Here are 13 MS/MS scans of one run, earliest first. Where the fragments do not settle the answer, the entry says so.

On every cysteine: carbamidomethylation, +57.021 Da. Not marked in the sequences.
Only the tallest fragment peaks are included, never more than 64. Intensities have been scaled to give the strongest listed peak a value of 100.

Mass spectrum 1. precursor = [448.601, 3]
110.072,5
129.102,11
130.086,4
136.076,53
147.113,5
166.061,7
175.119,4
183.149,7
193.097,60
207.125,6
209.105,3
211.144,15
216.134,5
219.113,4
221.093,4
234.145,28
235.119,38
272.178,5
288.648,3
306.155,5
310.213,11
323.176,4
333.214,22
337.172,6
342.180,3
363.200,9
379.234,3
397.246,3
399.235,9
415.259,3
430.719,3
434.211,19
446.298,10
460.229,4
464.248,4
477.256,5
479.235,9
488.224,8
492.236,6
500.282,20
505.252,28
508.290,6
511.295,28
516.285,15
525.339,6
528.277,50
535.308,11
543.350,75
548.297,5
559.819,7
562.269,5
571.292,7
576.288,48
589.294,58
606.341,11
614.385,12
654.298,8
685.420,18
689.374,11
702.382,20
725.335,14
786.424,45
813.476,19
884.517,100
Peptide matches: {"NPVKVTVATTVSK": 0.90}
Explained intensity: 9% | Precursor neutral mass: 1342.781 Da
Fragment matches: y1 at 147.113, y2 at 234.145, y3 at 333.214, y5 at 535.308, y6 at 606.341, y1-H2O at 129.102, y1-NH3 at 130.086, y2-H2O at 216.134

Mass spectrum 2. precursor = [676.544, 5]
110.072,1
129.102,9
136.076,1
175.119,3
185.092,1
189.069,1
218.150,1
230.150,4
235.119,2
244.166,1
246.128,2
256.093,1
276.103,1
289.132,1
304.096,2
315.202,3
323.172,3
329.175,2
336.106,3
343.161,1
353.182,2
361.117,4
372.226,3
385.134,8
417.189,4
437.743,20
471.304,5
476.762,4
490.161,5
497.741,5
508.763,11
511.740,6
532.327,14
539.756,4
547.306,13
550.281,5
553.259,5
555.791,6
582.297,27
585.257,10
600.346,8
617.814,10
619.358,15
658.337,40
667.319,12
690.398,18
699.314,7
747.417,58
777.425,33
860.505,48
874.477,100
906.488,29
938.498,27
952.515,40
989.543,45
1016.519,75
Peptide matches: {"[Acetyl]-STKPHYEHM[Oxidation]IDVAPGRPATETKPSASPIFR": 0.75, "STK[Acetyl]PHYEHM[Oxidation]IDVAPGRPATETKPSASPIFR": 0.15}
Precursor neutral mass: 3377.684 Da
Fragment matches for the first candidate: y1 at 175.119, y4 at 532.327, y5 at 619.358, y6 at 690.398, y7 at 777.425, y8 at 874.477, y8²⁺ at 437.743, y17²⁺ at 906.488, b8²⁺ at 511.740, b9²⁺ at 585.257, b11²⁺ at 699.314, int. PSAS at 343.161, imm(H) at 110.072, imm(Y) at 136.076

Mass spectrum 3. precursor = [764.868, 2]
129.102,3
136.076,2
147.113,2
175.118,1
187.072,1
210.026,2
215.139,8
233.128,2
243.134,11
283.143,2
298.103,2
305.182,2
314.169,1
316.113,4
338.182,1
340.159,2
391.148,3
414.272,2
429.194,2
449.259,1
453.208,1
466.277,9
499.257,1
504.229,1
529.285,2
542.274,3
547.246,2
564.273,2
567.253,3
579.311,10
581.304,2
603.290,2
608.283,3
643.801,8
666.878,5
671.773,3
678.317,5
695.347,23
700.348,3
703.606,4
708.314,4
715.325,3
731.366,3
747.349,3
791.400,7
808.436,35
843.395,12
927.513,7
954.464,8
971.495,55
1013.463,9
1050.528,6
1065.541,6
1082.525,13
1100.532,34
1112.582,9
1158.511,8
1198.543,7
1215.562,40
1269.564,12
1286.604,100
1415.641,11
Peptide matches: {"LEADEYLNDRYK": 0.99}
Explained intensity: 77% | Precursor neutral mass: 1527.721 Da
Fragment matches: y1 at 147.113, y3 at 466.277, y4 at 581.304, y5 at 695.347, y6 at 808.436, y7 at 971.495, y8 at 1100.532, y9 at 1215.562, y9²⁺ at 608.283, y10 at 1286.604, y10²⁺ at 643.801, y11 at 1415.641, b2 at 243.134, b3 at 314.169, b4 at 429.194, y1-H2O at 129.102, y4-NH3 at 564.273, y5-NH3 at 678.317, y6-NH3 at 791.400, y7-NH3 at 954.464, y8-H2O at 1082.525, y9-NH3 at 1198.543, y10-NH3 at 1269.564, a2 at 215.139, int. AD at 187.072, int. EAD-H2O at 298.103, int. EAD at 316.113, imm(Y) at 136.076

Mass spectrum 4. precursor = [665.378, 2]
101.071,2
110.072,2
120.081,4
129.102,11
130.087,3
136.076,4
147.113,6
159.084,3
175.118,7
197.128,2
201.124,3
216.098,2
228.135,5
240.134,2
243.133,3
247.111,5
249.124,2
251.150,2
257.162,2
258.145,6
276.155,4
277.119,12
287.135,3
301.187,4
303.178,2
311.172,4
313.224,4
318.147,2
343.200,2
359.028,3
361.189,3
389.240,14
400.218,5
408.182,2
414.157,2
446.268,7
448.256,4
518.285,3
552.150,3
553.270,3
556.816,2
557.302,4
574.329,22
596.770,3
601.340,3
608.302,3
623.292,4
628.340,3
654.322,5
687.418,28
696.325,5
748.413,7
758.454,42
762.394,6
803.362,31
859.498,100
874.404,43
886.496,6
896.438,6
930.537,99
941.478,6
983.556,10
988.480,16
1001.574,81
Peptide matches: {"LSQAATAIQTAVR": 0.99}
Explained intensity: 61% | Precursor neutral mass: 1328.741 Da
Fragment matches: y1 at 175.118, y4 at 446.268, y5 at 574.329, y6 at 687.418, y7 at 758.454, y8 at 859.498, y9 at 930.537, y10 at 1001.574, b2 at 201.124, b4 at 400.218, y2-NH3 at 257.162, y5-NH3 at 557.302, y10-H2O at 983.556, b3-H2O at 311.172, a3 at 301.187, int. SQ at 216.098, int. SQA at 287.135, int. IQT at 343.200, imm(Q) at 101.071

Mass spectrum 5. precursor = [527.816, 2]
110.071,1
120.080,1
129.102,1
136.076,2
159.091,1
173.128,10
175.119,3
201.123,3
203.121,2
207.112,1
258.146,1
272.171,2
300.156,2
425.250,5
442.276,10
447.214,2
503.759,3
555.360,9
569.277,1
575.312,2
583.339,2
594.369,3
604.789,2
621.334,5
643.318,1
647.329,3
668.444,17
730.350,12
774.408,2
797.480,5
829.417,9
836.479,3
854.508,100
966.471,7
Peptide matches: {"TVGEILPAVR": 0.99}
Explained intensity: 70% | Precursor neutral mass: 1053.617 Da
Fragment matches: y1 at 175.119, y4 at 442.276, y5 at 555.360, y6 at 668.444, y7 at 797.480, y8 at 854.508, b2 at 201.123, b3 at 258.146, y4-NH3 at 425.250, a2 at 173.128, int. GEI at 300.156

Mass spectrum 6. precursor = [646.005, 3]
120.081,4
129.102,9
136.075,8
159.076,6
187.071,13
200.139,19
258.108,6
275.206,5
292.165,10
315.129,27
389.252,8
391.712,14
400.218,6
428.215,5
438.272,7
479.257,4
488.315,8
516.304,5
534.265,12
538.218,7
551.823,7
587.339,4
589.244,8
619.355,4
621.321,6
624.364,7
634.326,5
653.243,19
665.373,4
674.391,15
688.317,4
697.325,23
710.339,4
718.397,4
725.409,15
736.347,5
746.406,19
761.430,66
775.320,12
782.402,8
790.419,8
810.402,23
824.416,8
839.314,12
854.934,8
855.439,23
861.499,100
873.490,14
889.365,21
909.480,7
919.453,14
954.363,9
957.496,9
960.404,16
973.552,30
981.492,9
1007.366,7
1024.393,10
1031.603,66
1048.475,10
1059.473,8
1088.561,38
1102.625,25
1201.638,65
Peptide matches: {"NISEYKLDTFTSVYKK": 0.99}
Explained intensity: 23% | Precursor neutral mass: 1934.993 Da
Fragment matches: y2 at 275.206, y3 at 438.272, y5 at 624.364, y6 at 725.409, y8 at 973.552, y9 at 1088.561, y10 at 1201.638, y11²⁺ at 665.373, y14²⁺ at 854.934, y1-H2O at 129.102, a2 at 200.139, imm(F) at 120.081, imm(Y) at 136.075

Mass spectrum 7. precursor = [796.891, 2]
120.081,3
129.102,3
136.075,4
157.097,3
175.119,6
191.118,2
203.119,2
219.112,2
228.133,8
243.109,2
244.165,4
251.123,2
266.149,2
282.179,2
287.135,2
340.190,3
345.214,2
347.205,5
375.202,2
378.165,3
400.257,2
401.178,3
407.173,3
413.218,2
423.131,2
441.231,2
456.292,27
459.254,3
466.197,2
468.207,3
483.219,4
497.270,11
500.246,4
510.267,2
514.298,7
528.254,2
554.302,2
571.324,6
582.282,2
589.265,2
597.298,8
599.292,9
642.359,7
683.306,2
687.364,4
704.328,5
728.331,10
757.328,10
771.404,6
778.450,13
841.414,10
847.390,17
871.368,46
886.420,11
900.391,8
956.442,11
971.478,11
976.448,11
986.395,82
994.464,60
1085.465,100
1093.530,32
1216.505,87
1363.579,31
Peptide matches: {"VSANQVFCDINTPK": 0.99}
Explained intensity: 20% | Precursor neutral mass: 1591.767 Da
Fragment matches: y2 at 244.165, y3 at 345.214, y4 at 459.254, y6 at 687.364, y7 at 847.390, y8 at 994.464, y9 at 1093.530, b5 at 500.246, y1-H2O at 129.102, y8-H2O at 976.448, b5-NH3 at 483.219, b6-NH3 at 582.282, imm(F) at 120.081

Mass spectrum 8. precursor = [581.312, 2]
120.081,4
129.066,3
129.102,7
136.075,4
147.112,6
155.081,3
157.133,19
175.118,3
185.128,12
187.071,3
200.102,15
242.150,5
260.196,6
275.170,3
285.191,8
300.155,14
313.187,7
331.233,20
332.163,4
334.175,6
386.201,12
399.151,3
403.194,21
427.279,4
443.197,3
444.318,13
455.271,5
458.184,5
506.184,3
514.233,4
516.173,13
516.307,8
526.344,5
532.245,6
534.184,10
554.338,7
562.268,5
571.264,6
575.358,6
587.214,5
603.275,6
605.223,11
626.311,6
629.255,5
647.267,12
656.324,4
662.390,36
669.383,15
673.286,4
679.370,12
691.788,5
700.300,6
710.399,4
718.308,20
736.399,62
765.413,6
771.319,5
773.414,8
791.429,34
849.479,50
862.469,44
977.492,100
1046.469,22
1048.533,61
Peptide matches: {"LADAESMIALK": 0.99}
Explained intensity: 50% | Precursor neutral mass: 1160.609 Da
Fragment matches: y1 at 147.112, y2 at 260.196, y3 at 331.233, y4 at 444.318, y5 at 575.358, y6 at 662.390, y7 at 791.429, y8 at 862.469, y9 at 977.492, y10 at 1048.533, b2 at 185.128, b3 at 300.155, b7 at 718.308, y1-H2O at 129.102, y7-H2O at 773.414, b7-H2O at 700.300, a2 at 157.133, int. AD at 187.071, int. SMI at 332.163

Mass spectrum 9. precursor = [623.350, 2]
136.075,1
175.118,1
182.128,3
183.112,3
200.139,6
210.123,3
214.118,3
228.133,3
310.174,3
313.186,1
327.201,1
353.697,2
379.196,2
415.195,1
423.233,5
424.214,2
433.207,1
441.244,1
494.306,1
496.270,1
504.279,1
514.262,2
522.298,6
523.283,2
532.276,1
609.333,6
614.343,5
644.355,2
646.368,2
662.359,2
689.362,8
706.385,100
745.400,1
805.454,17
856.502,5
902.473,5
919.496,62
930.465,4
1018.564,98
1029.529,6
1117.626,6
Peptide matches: {"QVVNVPSFTVR": 0.99}
Explained intensity: 90% | Precursor neutral mass: 1244.685 Da
Fragment matches: y1 at 175.118, y4 at 522.298, y5 at 609.333, y6 at 706.385, y6²⁺ at 353.697, y7 at 805.454, y8 at 919.496, y9 at 1018.564, y10 at 1117.626, b2 at 228.133, b3 at 327.201, b4 at 441.244, y6-NH3 at 689.362, y8-NH3 at 902.473, b2-H2O at 210.123, b3-NH3 at 310.174, b4-H2O at 423.233, b4-NH3 at 424.214, b5-NH3 at 523.283, a2 at 200.139, prec-H2O²⁺ at 614.343, int. VN at 214.118, int. VVN at 313.186, int. PSFT at 433.207, int. PSFTV at 532.276

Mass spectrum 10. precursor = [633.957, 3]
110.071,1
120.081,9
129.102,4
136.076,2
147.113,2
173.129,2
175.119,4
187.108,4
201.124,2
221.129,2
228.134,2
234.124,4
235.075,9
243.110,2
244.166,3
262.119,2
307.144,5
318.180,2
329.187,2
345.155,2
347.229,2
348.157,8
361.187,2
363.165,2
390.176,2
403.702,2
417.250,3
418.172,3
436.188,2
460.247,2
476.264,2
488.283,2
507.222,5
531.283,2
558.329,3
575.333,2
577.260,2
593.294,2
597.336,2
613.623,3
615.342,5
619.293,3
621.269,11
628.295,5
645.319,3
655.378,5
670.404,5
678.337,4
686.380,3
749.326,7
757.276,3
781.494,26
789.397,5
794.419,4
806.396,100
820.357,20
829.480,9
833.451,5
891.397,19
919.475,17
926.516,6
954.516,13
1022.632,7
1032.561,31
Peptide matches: {"NFTVDLDGFAAQNAECK": 0.99}
Explained intensity: 23% | Precursor neutral mass: 1898.849 Da
Fragment matches: y1 at 147.113, y2 at 307.144, y3 at 436.188, y4 at 507.222, y5 at 621.269, y6 at 749.326, y7 at 820.357, y8 at 891.397, b2 at 262.119, b3 at 363.165, b5 at 577.260, y1-H2O at 129.102, y3-H2O at 418.172, b3-H2O at 345.155, a2 at 234.124, imm(F) at 120.081
Probably co-isolated: APNRPIASFIFAGPTGVGK (3+), giving y6 at 558.329, y7 at 615.342, y8 at 686.380, y9 at 833.451, b9 at 954.516

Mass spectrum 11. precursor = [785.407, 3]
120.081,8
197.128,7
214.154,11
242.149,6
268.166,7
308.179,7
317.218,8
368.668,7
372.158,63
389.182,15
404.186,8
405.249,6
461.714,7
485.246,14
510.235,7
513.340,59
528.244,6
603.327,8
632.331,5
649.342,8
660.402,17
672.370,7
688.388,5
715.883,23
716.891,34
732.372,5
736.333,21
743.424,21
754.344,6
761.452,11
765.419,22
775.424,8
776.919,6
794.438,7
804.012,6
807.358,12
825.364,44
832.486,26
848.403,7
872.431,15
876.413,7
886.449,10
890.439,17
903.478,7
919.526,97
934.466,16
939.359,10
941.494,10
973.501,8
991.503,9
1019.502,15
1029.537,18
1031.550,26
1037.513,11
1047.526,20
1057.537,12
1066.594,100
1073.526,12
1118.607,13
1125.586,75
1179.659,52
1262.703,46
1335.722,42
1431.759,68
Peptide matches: {"PEAPSGGASAPPPLPSFSFAASALK": 0.90}
Explained intensity: 23% | Precursor neutral mass: 2353.199 Da
Fragment matches: y8 at 794.438, y9 at 941.494, y11 at 1125.586, y13 at 1335.722, y14²⁺ at 716.891, y15²⁺ at 765.419, b9 at 754.344, b10 at 825.364, b9-H2O at 736.333, b10-H2O at 807.358, int. PPPL at 405.249, imm(F) at 120.081

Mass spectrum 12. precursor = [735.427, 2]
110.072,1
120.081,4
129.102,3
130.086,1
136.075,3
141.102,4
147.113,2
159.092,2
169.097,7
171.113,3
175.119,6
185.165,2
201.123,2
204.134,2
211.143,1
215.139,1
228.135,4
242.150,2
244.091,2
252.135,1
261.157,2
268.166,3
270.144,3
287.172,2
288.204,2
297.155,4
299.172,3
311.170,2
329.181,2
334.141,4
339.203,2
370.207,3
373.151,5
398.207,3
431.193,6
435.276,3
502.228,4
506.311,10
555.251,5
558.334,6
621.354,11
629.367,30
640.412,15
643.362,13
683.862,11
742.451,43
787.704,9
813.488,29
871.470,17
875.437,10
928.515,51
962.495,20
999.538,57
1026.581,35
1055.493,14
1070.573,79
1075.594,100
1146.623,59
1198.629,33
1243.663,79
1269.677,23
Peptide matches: {"LIPAFDALAQAALR": 0.99}
Explained intensity: 50% | Precursor neutral mass: 1468.839 Da
Fragment matches: y1 at 175.119, y2 at 288.204, y5 at 558.334, y6 at 629.367, y7 at 742.451, y8 at 813.488, y9 at 928.515, y10 at 1075.594, y11 at 1146.623, y12 at 1243.663, int. PA-CO at 141.102, int. PA at 169.097, int. IP at 211.143, int. PAFD at 431.193, int. PAFDA at 502.228, imm(F) at 120.081

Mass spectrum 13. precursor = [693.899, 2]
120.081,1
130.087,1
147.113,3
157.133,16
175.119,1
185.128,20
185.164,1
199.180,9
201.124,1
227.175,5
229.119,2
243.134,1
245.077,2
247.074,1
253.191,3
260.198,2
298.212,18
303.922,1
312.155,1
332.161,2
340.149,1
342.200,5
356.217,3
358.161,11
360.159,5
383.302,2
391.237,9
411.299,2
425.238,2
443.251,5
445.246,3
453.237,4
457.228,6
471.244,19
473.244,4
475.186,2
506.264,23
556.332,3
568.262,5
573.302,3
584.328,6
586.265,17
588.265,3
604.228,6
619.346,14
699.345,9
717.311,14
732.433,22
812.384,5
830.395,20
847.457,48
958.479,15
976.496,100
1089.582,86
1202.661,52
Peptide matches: {"AILLEDIIDMIK": 0.99}
Explained intensity: 81% | Precursor neutral mass: 1385.783 Da
Fragment matches: y1 at 147.113, y2 at 260.198, y3 at 391.237, y4 at 506.264, y5 at 619.346, y6 at 732.433, y7 at 847.457, y8 at 976.496, y9 at 1089.582, y10 at 1202.661, b2 at 185.128, b3 at 298.212, b4 at 411.299, y1-NH3 at 130.087, y8-H2O at 958.479, a2 at 157.133, a4 at 383.302, int. IL-CO at 199.180, int. DI-CO at 201.124, int. IL at 227.175, int. DI at 229.119, int. LE at 243.134, int. ED at 245.077, int. DM at 247.074, int. LED-H2O at 340.149, int. DII at 342.200, int. LLE at 356.217, int. LED at 358.161, int. IDM at 360.159, int. DIID at 457.228, int. LLED at 471.244, int. IIDM at 473.244

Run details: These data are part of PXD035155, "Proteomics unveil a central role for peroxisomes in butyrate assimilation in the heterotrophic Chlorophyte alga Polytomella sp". The sample was taken from Polytomella sp. SAG 198.80. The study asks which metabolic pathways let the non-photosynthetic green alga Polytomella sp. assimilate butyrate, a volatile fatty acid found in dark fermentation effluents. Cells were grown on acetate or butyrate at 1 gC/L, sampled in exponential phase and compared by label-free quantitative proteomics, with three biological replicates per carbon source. Conditions of this sample: strain: SAG 198.80; material: cells; medium: HBP medium with butyrate (1 gC/L); time: exponential growth phase. Proteins were subjected to digestion with trypsin. Acquired on Q Exactive HF.